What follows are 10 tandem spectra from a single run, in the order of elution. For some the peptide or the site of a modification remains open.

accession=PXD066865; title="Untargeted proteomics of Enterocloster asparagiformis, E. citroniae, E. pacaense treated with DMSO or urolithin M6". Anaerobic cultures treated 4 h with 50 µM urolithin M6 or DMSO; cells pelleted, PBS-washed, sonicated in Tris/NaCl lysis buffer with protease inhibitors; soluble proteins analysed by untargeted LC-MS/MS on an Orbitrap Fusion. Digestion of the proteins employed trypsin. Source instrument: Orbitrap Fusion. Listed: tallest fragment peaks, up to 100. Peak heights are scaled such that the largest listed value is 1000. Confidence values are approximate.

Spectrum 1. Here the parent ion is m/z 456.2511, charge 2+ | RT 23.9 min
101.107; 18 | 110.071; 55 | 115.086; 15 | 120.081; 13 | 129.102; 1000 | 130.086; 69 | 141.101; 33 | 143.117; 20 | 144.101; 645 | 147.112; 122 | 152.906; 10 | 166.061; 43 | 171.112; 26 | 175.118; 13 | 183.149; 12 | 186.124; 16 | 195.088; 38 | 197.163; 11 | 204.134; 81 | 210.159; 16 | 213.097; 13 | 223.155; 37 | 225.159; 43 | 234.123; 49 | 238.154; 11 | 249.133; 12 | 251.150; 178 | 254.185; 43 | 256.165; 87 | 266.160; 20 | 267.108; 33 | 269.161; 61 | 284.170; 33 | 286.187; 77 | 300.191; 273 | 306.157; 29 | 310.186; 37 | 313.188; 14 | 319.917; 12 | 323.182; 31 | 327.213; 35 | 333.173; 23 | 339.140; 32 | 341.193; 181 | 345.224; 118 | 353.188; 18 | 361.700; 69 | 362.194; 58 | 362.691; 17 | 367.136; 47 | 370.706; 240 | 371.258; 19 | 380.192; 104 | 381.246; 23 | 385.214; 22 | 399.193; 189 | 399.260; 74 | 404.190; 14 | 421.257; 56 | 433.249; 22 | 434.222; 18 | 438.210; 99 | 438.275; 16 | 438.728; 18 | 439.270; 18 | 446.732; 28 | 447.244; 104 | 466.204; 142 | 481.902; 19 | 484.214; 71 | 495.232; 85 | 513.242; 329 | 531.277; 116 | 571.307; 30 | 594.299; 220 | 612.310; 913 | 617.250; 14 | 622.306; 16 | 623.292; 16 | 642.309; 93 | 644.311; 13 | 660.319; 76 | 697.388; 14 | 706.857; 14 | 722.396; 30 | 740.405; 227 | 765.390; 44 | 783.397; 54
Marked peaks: nothing assigned
Candidate: no confident match

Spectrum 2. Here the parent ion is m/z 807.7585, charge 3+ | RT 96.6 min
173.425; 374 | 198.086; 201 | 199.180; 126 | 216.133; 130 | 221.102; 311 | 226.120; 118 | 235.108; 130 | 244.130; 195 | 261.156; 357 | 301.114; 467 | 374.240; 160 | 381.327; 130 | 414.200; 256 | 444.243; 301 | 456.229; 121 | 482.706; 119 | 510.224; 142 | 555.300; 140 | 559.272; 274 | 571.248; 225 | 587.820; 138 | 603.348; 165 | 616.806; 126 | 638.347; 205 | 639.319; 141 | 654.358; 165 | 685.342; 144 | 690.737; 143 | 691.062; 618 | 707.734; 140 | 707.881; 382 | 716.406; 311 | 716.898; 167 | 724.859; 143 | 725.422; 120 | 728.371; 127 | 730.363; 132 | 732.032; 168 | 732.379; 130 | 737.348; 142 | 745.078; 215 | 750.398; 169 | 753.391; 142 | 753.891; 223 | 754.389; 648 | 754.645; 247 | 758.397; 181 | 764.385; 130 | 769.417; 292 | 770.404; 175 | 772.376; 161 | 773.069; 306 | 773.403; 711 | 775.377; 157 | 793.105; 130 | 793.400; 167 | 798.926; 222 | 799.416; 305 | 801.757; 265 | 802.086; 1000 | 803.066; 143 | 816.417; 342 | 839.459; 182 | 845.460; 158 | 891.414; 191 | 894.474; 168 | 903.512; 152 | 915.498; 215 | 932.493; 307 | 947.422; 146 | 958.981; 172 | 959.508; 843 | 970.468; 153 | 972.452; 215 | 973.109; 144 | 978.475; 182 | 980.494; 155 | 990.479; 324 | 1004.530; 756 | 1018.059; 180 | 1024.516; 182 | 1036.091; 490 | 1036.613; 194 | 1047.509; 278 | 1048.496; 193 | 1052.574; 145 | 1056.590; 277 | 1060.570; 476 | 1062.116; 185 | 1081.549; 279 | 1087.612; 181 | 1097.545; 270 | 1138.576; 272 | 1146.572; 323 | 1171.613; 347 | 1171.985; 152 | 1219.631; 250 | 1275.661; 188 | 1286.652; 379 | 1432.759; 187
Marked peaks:
y2-NH3 244.13
y2 261.16
b3 301.11
y3 374.24
b4 414.20
int. ISDK 444.24
y11++ 587.82
y6 603.35
y12++ 638.35
y14-NH3++ 707.88
y14++ 716.41
y22+++ 769.42
p-H2O+++ 801.76
p-NH3+++ 802.09
y16++ 839.46
y8 845.46
b8 891.41
y17++ 903.51
y9 959.51
b19-NH3++ 980.49
b9 990.48
y19++ 1004.53
b20++ 1024.52
b10 1047.51
y20-NH3++ 1052.57
y10 1087.61
b11 1146.57
Candidate: N[Deamidated]GQISDKFVGVTSKNELSAALNK (prob. 98%)
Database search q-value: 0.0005
Stretches of unproven order: G2-Q3, S5-D6, E16-L17, S18-A20, N22-K23

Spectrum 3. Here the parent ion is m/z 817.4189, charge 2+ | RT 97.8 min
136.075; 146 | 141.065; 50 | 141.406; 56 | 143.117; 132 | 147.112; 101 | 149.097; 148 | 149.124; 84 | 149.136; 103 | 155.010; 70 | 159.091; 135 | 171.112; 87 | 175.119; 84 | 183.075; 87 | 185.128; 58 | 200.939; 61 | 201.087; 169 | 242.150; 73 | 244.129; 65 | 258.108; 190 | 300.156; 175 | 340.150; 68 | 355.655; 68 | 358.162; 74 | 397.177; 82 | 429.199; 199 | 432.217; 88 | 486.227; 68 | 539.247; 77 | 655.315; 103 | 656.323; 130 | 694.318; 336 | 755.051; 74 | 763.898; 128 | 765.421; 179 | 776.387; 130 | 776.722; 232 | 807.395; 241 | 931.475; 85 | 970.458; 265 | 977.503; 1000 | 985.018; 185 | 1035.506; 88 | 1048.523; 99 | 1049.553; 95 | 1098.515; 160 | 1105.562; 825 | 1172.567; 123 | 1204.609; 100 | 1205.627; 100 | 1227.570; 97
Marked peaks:
a2 143.12
b2 171.11
y1 175.12
int. IA 185.13
b3 300.16
int. EEV-H2O 340.15
int. EEV 358.16
b4 429.20
y8-NH3++ 432.22
b7 656.32
y7 765.42
y9 977.50
y10 1048.52
y11 1105.56
y12 1204.61
Candidate: GLEEVGAPDGTTFIAR as its M+1 isotope (prob. 99%)
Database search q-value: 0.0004
Stretches of unproven order: G1-L2, P8-D9, G10-A15

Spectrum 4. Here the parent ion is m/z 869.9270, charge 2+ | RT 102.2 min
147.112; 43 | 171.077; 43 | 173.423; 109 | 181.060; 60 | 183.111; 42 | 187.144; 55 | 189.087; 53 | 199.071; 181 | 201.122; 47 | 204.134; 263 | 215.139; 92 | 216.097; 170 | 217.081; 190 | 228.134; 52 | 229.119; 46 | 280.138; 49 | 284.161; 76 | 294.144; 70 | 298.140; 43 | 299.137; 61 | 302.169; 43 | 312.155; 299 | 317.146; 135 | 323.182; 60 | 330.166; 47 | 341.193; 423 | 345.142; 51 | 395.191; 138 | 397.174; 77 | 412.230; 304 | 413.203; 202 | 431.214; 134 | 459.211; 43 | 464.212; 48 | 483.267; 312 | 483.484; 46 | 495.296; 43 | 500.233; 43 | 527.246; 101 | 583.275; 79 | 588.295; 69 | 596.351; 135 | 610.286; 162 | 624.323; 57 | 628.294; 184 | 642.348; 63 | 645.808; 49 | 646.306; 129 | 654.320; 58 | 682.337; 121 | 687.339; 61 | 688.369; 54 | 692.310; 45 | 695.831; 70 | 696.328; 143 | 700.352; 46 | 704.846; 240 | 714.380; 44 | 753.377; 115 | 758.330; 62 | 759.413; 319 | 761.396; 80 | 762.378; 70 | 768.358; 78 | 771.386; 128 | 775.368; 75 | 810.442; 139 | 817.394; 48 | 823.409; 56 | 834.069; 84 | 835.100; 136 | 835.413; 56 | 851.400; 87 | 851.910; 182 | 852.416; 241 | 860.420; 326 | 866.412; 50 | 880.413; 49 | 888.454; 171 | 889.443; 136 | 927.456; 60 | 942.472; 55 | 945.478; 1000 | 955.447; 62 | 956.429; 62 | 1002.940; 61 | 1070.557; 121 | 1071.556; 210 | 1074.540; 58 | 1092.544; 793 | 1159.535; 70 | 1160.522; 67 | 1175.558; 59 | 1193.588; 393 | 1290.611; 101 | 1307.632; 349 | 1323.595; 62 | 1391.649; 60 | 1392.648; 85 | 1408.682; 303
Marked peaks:
y1 147.11
int. SI-H2O 183.11
int. IT-CO 187.14
a2 189.09
b2-H2O 199.07
int. SI 201.12
y2 204.13
int. IT 215.14
int. TN 216.10
b2 217.08
int. AAH 280.14
int. TNT-H2O 299.14
a3 302.17
b3-H2O 312.16
int. TNT 317.15
y3-H2O 323.18
b3 330.17
y3 341.19
y4 412.23
b4-H2O 413.20
b4 431.21
int. TNTF 464.21
y5 483.27
b5-H2O 527.25
y11-H2O++ 588.30
y6 596.35
b6-H2O 628.29
y12-NH3++ 645.81
b6 646.31
y12++ 654.32
y13-NH3++ 696.33
y13++ 704.85
y7 759.41
b7-H2O 775.37
p-H2O++ 860.42
y8 888.45
y9 945.48
y10-H2O 1074.54
y10 1092.54
y11 1193.59
y12-NH3 1290.61
y12 1307.63
y13-NH3 1391.65
y13-NH3 isotope 1392.65
y13 1408.68
Candidate: ESITNTFGEYLAAHGK as its M+1 isotope (prob. 99%)
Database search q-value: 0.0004
Stretches of unproven order: E1-S2

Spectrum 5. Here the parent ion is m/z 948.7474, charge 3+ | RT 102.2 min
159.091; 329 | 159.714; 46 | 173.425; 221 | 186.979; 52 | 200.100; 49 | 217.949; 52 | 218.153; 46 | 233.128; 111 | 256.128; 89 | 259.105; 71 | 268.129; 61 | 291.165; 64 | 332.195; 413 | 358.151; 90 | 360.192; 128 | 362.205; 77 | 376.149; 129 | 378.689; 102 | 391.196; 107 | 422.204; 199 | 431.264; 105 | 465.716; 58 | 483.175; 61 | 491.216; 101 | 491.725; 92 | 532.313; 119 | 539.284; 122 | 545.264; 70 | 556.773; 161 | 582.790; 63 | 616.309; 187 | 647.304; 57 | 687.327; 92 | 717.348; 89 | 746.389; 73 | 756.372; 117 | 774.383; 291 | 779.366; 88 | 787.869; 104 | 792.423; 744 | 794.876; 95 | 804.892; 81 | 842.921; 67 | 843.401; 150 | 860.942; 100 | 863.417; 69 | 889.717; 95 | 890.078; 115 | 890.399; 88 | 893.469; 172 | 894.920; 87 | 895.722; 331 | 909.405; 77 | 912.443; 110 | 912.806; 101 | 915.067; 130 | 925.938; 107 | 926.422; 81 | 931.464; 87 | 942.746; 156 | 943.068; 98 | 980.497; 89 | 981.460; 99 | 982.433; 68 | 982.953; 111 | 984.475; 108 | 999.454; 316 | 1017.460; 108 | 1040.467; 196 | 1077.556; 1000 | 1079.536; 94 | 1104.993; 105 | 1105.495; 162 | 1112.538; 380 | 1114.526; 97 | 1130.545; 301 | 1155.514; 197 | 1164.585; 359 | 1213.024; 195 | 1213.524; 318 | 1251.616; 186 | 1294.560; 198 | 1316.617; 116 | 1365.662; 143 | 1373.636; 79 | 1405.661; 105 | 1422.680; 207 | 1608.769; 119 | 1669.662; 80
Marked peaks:
b3 256.13
y3 291.17
y4 362.21
y14++ 794.88
y15-H2O++ 843.40
y23+++ 895.72
y16++ 925.94
p-NH3+++ 942.75
y17++ 982.95
y9 984.48
y18++ 1040.47
y19++ 1104.99
y19++ isotope 1105.50
y20++ 1155.51
y21++ 1213.02
y21++ isotope 1213.52
y22++ 1294.56
Candidate: TGPYDTEDNFDDFVKDHQDEIASGK as its M+1 isotope (prob. 90%)
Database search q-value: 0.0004
Stretches of unproven order: T1-G2, F10-D11, D12-D16, H17-I21, S23-K25

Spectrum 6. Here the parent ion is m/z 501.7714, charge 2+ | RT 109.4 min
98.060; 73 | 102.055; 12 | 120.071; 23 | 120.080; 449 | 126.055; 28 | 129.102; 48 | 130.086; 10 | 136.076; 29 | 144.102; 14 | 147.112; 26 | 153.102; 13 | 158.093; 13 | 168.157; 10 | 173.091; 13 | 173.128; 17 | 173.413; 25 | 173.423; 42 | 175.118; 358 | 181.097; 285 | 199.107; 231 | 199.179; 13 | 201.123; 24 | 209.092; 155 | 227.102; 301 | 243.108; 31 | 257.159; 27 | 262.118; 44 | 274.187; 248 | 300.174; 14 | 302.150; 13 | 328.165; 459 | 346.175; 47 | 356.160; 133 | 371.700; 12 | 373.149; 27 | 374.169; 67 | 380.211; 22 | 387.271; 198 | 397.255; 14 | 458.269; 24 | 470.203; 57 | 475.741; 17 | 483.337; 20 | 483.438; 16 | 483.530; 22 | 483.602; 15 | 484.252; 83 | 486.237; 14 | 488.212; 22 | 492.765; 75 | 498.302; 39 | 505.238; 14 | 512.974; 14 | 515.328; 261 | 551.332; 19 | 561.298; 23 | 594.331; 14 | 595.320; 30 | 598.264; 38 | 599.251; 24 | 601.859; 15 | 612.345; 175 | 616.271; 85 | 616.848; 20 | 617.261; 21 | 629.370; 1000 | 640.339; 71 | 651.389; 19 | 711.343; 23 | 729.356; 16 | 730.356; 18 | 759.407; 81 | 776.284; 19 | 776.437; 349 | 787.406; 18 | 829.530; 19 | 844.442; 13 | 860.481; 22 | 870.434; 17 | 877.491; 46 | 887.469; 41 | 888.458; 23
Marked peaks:
a1 98.06
immonium F 120.08
b1 126.06
y1-NH3 158.09
y1 175.12
a2 199.11
b2-H2O 209.09
b2 227.10
int. NQ 243.11
y2-NH3 257.16
int. FN 262.12
y2 274.19
a3 346.18
b3-H2O 356.16
b3 374.17
y6-NH3++ 380.21
y3 387.27
b4-H2O 470.20
b4 488.21
p-H2O++ 492.77
y4-NH3 498.30
y4 515.33
b5-H2O 598.26
b5-NH3 599.25
y5-NH3 612.35
b5 616.27
y5 629.37
b6-H2O 711.34
b6 729.36
y6-NH3 759.41
y6 776.44
y7 877.49
Candidate: [Formyl]-PTFNQLVR (prob. 65%); PT[Formyl]FNQLVR (prob. 20%)
Same sequence; the site is what is uncertain.

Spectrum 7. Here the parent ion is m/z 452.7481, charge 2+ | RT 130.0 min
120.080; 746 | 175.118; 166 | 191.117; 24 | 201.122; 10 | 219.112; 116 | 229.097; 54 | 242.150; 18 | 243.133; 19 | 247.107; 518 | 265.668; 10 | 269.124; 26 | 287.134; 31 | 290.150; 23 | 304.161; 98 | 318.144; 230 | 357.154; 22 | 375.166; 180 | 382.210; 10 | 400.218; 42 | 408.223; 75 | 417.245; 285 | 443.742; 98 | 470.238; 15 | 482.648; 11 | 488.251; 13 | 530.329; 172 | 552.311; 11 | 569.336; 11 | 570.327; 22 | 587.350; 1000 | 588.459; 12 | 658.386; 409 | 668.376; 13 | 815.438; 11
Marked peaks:
immonium F 120.08
y1 175.12
a2 219.11
b2-H2O 229.10
int. AGL 242.15
int. LE 243.13
b2 247.11
y4++ 265.67
y2-NH3 287.13
a3 290.15
y2 304.16
b3 318.14
b4-H2O 357.15
b4 375.17
y3-NH3 400.22
y3 417.25
p-H2O++ 443.74
b5-H2O 470.24
b5 488.25
y4 530.33
y5-H2O 569.34
y5-NH3 570.33
y5 587.35
y6 658.39
Candidate: [Formyl]-AFAGLLER (prob. 90%)
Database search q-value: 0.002
Stretches of unproven order: A1-F2

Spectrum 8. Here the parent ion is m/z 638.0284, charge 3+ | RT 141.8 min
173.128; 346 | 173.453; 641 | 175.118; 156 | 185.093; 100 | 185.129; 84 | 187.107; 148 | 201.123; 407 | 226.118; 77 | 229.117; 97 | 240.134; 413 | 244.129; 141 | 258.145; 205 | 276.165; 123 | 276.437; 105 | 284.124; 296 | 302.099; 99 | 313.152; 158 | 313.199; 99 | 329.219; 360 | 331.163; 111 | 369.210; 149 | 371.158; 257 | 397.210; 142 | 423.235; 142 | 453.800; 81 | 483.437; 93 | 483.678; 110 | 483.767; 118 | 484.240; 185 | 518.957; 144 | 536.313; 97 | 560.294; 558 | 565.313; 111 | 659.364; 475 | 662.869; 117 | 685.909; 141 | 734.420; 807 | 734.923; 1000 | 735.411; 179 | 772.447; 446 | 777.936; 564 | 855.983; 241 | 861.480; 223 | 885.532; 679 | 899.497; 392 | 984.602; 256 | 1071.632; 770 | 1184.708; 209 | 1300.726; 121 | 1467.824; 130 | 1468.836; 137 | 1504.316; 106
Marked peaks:
a2 173.13
y1 175.12
int. SP 185.09
int. VS 187.11
b2 201.12
int. SGV-H2O 226.12
int. DI 229.12
b3-H2O 240.13
int. SGV 244.13
b3 258.15
y2 276.17
int. PAD 284.12
int. SGVS 331.16
int. SPAD 371.16
int. PADI 397.21
y3 423.24
int. PADIS 484.24
y9++ 536.31
y4 560.29
y5 659.36
y13++ 734.42
y13++ isotope 734.92
y6 772.45
y14++ 777.94
y16++ 855.98
y7 885.53
y17++ 899.50
y8 984.60
y9 1071.63
y10 1184.71
y13 1467.82
y13 isotope 1468.84
Candidate: ISGVSPADISVLLVHFTR as its M+1 isotope (prob. 99%)
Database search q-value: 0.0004
Stretches of unproven order: P6-D8

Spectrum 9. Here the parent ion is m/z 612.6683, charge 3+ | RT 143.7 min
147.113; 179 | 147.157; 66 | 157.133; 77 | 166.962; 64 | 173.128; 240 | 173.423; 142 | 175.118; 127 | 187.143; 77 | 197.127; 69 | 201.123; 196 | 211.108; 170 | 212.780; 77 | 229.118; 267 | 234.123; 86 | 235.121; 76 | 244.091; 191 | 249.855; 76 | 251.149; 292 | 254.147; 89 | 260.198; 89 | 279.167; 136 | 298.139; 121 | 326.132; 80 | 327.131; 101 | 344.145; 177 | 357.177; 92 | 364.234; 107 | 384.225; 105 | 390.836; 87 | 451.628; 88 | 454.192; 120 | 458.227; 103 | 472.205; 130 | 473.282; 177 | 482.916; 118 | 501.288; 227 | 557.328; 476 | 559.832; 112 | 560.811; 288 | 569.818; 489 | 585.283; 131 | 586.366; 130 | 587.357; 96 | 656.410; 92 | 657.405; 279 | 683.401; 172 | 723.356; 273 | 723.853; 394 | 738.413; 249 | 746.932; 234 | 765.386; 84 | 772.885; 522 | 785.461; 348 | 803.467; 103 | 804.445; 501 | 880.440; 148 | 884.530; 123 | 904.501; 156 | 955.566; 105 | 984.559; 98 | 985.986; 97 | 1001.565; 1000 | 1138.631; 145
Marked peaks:
y1 147.11
int. VP 197.13
a2 201.12
b2-H2O 211.11
b2 229.12
int. HP 235.12
int. DQ 244.09
int. LH 251.15
y2 260.20
y5++ 279.17
int. PEA 298.14
b3-H2O 326.13
b3 344.15
int. LDQ 357.18
int. LLH 364.23
b4-H2O 454.19
b8-NH3++ 458.23
b4 472.21
y9++ 501.29
y5 557.33
y10-H2O++ 560.81
y10++ 569.82
b5 585.28
y13-NH3++ 738.41
y13++ 746.93
y7-H2O 785.46
y7 803.47
y14++ 804.45
y9 1001.57
y10 1138.63
Candidate: [Formyl]-SLDQLLHPTFVPEALK (prob. 45%); S[Formyl]LDQLLHPTFVPEALK (prob. 40%)
Same sequence; the site is what is uncertain.

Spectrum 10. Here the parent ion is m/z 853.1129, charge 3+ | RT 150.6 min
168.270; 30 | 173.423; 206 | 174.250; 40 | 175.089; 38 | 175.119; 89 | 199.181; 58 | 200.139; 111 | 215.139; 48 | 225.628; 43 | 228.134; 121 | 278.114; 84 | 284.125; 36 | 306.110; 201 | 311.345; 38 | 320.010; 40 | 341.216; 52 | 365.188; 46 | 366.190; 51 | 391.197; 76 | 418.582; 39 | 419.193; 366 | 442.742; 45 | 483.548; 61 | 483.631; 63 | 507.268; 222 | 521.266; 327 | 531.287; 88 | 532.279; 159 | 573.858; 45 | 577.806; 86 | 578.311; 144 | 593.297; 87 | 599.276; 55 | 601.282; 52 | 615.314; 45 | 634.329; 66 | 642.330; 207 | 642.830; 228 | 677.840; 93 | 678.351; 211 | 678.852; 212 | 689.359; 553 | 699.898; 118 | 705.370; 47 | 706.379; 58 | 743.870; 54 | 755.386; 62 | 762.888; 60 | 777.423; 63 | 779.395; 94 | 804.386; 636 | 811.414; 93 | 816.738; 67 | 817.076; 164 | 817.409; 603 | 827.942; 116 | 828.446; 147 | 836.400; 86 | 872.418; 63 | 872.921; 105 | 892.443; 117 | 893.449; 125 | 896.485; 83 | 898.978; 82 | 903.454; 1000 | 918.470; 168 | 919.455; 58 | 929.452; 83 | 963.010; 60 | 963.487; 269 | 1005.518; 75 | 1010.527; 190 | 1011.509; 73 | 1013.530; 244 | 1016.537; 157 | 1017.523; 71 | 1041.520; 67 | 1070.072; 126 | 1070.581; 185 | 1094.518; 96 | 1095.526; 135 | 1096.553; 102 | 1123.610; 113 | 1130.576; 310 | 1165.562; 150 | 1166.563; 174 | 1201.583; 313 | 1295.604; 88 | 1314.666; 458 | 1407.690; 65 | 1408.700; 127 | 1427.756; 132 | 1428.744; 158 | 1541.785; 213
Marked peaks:
y1 175.12
int. LN-CO 200.14
int. IT 215.14
int. LN 228.13
a2 278.11
int. PDA 284.13
b2 306.11
int. ILN 341.22
a3 391.20
b3 419.19
y4 531.29
b4 532.28
b5-H2O 615.31
y6 689.36
b12-H2O++ 705.37
b13-NH3++ 762.89
y7 804.39
b14++ 827.94
b14++ isotope 828.45
y8 903.45
b7 918.47
y17++ 963.01
b18-NH3++ 1005.52
y18++ 1013.53
y9 1016.54
y19++ 1070.07
y19++ isotope 1070.58
y10 1130.58
b10 1201.58
b11 1314.67
b12 1427.76
b13 1541.79
Candidate: [Formyl]-NYLITERPDAILNIVDGTNLER (prob. 85%)
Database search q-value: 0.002
Stretches of unproven order: N1-Y2, E6-R7, P8-A10, G17-T18, N19-E21